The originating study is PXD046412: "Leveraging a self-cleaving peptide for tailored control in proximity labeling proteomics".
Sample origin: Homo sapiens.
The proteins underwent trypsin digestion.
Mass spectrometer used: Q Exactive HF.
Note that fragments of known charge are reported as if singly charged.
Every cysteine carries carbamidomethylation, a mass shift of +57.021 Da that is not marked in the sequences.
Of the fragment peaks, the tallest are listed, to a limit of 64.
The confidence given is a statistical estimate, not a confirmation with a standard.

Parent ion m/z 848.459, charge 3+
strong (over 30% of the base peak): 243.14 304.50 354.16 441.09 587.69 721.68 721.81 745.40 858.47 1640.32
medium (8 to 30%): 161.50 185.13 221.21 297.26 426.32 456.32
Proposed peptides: unassigned